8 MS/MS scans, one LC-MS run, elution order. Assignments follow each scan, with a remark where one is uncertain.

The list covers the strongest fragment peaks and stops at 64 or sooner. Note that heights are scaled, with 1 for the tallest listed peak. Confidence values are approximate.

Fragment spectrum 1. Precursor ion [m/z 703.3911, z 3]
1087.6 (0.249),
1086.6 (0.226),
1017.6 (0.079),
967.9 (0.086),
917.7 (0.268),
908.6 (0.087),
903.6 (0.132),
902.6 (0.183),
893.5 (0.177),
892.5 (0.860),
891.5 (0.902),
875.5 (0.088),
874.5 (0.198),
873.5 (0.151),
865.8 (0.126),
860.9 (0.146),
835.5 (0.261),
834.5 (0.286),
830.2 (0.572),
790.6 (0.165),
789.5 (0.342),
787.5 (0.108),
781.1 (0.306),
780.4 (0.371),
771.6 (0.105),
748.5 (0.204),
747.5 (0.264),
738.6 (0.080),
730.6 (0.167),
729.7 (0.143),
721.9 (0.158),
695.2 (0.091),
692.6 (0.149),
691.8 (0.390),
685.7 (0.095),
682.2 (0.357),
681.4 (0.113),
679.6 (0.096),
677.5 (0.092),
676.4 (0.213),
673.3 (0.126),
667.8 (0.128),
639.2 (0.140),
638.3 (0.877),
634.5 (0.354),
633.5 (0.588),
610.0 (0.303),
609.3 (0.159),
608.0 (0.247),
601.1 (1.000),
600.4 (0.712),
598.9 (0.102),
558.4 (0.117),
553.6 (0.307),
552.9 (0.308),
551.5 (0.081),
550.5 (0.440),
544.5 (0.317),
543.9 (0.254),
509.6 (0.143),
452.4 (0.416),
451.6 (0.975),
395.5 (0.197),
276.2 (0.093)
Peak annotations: {"276.2": "y2", "633.5": "y5", "747.5": "y6", "834.5": "y7", "891.5": "y8", "676.4": "b3", "789.5": "b4", "902.6": "b5", "1017.6": "b6", "609.3": "b8(2+)", "638.3": "b9(2+)", "681.4": "b10(2+)", "738.6": "b11(2+)", "860.9": "b13(2+)", "967.9": "b15(2+)", "873.5": "y8-18", "600.4": "b8-18(2+)", "729.7": "b11-18(2+)", "677.5": "b3+i", "790.6": "b4+i", "903.6": "b5+i"}
Peptide candidates:
- (tmtpro)-LEELIDSLGSNPFLTR (confidence 0.99)
Molecular formula: C88[13C]7H155N21[15N]2O30
Protein match: HAUS augmin-like complex subunit 6 (HAUS6, Q7Z4H7)
Position in protein: 563-578

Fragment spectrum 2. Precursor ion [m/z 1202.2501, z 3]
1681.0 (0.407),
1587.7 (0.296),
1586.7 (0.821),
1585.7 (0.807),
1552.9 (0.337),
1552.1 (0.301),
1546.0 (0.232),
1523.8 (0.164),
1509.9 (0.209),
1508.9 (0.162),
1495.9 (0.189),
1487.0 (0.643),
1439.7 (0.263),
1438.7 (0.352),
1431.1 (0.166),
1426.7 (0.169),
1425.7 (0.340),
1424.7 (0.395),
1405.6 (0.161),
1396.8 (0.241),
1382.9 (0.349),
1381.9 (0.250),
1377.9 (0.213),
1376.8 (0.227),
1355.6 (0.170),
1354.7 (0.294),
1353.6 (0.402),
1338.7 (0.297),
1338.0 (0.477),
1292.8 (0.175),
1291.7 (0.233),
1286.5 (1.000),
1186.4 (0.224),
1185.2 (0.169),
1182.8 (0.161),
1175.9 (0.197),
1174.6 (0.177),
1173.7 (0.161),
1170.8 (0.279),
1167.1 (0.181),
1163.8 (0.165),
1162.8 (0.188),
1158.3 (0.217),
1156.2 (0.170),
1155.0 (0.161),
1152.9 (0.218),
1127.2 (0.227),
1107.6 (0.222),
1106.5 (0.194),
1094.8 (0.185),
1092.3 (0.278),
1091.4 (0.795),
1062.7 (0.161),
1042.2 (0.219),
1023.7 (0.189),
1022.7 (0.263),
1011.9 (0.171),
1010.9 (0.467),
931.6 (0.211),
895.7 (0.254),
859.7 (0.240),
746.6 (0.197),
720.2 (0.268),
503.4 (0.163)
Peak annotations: {"503.4": "y5", "931.6": "y8", "1062.7": "y9", "1353.6": "y11", "1424.7": "y12", "1523.8": "y13", "1010.9": "y18(2+)", "1106.5": "b9", "1291.7": "b11", "1438.7": "b12", "1585.7": "b13", "1091.4": "b19(2+)", "1338.0": "b23(2+)", "1431.1": "b24(2+)", "1552.1": "b26(2+)", "1292.8": "b11+i", "1354.7": "y11+i", "1425.7": "y12+i", "1439.7": "b12+i", "1586.7": "b13+i"}
Peptide candidates:
- (tmtpro)-LSGGDDDAAGQFFPEAAQVAYQMWELSAVAR (confidence 0.90)
Molecular formula: C154[13C]7H239N39[15N]2O51S
Protein match: Annexin A6 (ANXA6, P08133)
Position in protein: 320-350

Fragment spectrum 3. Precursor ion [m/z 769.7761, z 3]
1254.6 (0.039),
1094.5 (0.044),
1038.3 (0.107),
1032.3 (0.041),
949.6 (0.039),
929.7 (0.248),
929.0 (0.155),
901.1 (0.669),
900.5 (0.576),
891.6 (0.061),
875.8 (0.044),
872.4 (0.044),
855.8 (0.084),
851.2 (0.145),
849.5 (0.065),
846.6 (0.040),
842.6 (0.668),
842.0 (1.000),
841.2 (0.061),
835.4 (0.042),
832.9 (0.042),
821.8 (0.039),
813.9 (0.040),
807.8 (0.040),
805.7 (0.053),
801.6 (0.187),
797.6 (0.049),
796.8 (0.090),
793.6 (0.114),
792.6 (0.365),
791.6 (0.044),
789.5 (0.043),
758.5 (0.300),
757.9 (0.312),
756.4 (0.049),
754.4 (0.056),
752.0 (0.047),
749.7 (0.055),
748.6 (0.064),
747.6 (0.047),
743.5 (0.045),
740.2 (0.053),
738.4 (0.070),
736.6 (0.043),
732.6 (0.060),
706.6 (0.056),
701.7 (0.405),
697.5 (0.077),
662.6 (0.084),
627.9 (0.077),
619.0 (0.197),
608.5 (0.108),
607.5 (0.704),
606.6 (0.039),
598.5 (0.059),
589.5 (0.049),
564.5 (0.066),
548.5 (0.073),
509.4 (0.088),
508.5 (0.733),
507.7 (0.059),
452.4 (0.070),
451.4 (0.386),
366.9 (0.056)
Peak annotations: {"451.4": "y1", "508.5": "y2", "607.5": "y3", "706.6": "y4", "606.6": "y9(2+)", "736.6": "y11(2+)", "949.6": "b6", "1254.6": "b9", "627.9": "b9(2+)", "701.7": "b10(2+)", "757.9": "b11(2+)", "801.6": "b12(2+)", "851.2": "b13(2+)", "900.5": "b14(2+)", "929.0": "b15(2+)", "589.5": "y3-18", "619.0": "b9-18(2+)", "792.6": "b12-18(2+)", "842.0": "b13-18(2+)", "452.4": "y1+i", "509.4": "y2+i", "608.5": "y3+i"}
Peptide candidates:
- (tmtpro)-LSDESIFSAFLSVVGK(tmtpro) (confidence 0.99)
Molecular formula: C94[13C]14H173N19[15N]4O31
Protein match: Condensin complex subunit 1 (NCAPD2, Q15021)
Position in protein: 1254-1269

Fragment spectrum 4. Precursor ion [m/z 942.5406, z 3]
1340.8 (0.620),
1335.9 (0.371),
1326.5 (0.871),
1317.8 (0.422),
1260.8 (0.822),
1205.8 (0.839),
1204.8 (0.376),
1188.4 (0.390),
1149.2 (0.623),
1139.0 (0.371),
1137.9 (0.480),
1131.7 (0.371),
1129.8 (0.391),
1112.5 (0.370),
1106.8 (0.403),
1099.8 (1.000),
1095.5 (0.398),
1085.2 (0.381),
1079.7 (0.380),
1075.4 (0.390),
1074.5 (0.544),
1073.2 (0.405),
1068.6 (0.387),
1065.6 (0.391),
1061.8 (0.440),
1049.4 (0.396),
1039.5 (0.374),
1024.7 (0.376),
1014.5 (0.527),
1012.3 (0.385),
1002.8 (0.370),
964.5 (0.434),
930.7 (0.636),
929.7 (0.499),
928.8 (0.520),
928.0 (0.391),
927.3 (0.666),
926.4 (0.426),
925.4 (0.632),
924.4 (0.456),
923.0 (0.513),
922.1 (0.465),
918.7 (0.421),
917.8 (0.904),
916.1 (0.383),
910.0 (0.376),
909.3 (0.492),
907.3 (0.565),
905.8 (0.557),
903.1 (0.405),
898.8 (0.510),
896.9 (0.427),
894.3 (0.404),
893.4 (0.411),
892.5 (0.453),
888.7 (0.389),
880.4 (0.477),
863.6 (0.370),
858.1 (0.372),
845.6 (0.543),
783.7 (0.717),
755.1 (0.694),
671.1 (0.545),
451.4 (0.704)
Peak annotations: {"1129.8": "y9", "1340.8": "y11", "671.1": "y11(2+)", "755.1": "y13(2+)", "783.7": "y14(2+)", "845.6": "b4", "1131.7": "b8", "1260.8": "b9", "905.8": "b15(2+)", "1099.8": "b18(2+)", "1205.8": "b20(2+)", "1326.5": "b22(2+)"}
Peptide candidates:
- (tmtpro)-QLWLTGAGEGPAPNLFQLLVQIR (confidence 0.90)
Molecular formula: C125[13C]7H210N32[15N]2O34
Protein match: Paraneoplastic antigen Ma1 (PNMA1, Q8ND90)
Position in protein: 307-329

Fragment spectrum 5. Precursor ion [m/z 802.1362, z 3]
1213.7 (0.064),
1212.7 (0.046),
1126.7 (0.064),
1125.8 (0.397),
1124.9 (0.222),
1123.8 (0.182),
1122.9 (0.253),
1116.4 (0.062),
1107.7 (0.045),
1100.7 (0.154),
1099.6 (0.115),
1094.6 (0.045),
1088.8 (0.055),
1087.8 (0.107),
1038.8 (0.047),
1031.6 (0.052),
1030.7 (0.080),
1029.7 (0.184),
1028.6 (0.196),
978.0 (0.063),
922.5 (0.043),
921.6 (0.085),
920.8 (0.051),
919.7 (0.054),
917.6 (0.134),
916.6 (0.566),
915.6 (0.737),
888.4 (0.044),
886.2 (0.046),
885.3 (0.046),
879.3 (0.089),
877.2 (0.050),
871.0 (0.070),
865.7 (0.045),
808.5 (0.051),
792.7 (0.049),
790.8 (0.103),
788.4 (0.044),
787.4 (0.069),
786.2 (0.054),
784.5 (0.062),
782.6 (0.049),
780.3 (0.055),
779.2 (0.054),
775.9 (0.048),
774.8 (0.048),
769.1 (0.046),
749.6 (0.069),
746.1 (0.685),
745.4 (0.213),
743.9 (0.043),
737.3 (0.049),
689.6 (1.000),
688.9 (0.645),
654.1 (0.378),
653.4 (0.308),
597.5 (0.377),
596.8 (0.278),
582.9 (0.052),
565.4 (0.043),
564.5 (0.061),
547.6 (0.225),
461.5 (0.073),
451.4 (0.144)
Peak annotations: {"915.6": "y9", "1028.6": "y10", "1099.6": "y11", "1212.7": "y12", "808.5": "b5", "921.6": "b6", "547.6": "b8(2+)", "596.8": "b9(2+)", "653.4": "b10(2+)", "688.9": "b11(2+)", "745.4": "b12(2+)", "879.3": "b15(2+)", "922.5": "b6+i"}
Peptide candidates:
- (tmtpro)-AAVFDLDGVLALPAVFGVLGR (confidence 0.90)
Molecular formula: C107[13C]7H183N25[15N]2O29
Protein match: Bifunctional epoxide hydrolase 2 (EPHX2, P34913)
Position in protein: 5-25

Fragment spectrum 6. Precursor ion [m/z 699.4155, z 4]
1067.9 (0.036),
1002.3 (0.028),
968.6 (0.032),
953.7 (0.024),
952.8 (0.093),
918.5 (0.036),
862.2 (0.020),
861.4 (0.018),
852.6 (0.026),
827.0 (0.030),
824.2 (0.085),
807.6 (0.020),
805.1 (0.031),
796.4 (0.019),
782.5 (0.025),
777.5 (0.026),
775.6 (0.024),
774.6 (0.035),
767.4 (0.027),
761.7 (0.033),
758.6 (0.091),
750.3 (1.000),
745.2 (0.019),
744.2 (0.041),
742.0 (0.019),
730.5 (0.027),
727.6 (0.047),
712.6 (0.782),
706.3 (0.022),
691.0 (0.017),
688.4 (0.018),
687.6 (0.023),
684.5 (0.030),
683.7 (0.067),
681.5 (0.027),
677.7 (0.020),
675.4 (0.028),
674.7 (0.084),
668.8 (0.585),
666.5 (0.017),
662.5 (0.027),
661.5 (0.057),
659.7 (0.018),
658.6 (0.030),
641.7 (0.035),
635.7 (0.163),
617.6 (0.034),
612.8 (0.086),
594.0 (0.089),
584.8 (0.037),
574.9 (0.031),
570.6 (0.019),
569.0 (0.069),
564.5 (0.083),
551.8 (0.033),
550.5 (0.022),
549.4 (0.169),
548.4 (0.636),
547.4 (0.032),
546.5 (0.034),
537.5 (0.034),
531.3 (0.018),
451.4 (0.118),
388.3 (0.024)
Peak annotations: {"451.4": "y1", "548.4": "y2", "661.5": "y3", "774.6": "y4", "594.0": "y8(2+)", "805.1": "b12(2+)", "952.8": "b15-18(2+)", "549.4": "y2+i", "662.5": "y3+i"}
Peptide candidates:
- (tmtpro)-YDAAHFLINTASLLSVLLPK(tmtpro) (confidence 0.99)
Molecular formula: C119[13C]14H214N26[15N]4O34
Protein match: ORM1-like protein 2 (ORMDL2, Q53FV1)
Position in protein: 119-138

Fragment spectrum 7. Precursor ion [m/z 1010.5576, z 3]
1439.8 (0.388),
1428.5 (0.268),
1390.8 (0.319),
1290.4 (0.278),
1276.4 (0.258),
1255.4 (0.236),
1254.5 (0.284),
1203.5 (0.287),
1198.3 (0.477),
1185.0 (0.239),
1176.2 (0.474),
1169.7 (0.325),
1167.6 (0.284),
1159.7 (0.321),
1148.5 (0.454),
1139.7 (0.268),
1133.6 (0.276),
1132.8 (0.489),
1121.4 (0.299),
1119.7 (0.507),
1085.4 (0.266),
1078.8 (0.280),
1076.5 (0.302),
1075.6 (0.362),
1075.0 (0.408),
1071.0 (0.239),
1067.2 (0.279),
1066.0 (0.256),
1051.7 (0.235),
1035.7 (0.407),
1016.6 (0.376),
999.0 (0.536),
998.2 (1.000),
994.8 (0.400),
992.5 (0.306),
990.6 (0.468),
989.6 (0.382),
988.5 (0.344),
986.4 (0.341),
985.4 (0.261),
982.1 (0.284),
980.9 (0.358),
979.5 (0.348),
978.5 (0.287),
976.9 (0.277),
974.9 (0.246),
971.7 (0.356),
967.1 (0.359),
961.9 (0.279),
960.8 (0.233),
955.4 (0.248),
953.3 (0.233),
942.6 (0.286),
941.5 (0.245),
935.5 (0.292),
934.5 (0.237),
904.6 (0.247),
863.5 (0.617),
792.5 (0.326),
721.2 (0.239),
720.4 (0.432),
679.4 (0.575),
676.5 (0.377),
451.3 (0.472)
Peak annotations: {"679.4": "y5", "792.5": "y6", "863.5": "y7", "934.5": "y8", "1035.7": "y9", "1390.8": "y12", "676.5": "b4", "1016.6": "b7", "1439.8": "b11", "941.5": "b15(2+)", "998.2": "b16(2+)", "1119.7": "b19(2+)", "1176.2": "b20(2+)", "1428.5": "b24(2+)"}
Peptide candidates:
- (tmtpro)-GSLNPENPVQVSINQLTAAIYDLLR (confidence 0.90)
Molecular formula: C128[13C]7H222N34[15N]2O42
Protein match: Phosphatidylinositol 4-phosphate 3-kinase C2 domain-containing subunit alpha (PIK3C2A, O00443)
Position in protein: 633-657

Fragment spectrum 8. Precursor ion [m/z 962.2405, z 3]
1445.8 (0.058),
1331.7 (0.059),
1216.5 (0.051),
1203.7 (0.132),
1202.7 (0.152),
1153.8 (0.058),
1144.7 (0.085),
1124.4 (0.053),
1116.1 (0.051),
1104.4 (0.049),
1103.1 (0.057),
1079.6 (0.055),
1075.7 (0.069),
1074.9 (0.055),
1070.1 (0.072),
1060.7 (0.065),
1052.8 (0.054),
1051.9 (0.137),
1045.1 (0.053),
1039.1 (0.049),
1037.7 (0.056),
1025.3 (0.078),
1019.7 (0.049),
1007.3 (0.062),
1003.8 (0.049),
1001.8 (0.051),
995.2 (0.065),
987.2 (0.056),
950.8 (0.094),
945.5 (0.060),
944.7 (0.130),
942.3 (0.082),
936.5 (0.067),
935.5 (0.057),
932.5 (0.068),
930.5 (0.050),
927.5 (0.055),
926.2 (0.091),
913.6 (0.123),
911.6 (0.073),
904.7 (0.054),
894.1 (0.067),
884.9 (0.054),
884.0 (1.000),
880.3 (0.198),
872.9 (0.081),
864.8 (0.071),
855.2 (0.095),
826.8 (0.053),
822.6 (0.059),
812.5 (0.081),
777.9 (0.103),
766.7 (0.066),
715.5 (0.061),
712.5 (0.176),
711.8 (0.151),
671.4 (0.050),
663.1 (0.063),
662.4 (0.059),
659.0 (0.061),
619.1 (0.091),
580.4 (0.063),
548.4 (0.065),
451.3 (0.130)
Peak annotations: {"1202.7": "y10", "1331.7": "y11", "872.9": "y15(2+)", "812.5": "b5", "777.9": "b12(2+)", "1060.7": "b17(2+)", "1051.9": "b17-18(2+)", "1203.7": "y10+i"}
Peptide candidates:
- (tmtpro)-LIPALLESLSVLEPQVLNYLSLR (confidence 0.60)

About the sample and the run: The sample analysed here came from Homo sapiens. Sample conditions: strain: HEK293T; material: cultured cells; extract: AHA-labelled newly synthesized proteins, streptavidin enrichment. The peptides result from digestion with trypsin. The spectra come from Orbitrap Fusion Lumos, and fragmentation was by CID. Low-resolution MS/MS; allow 0.5 m/z on fragment masses.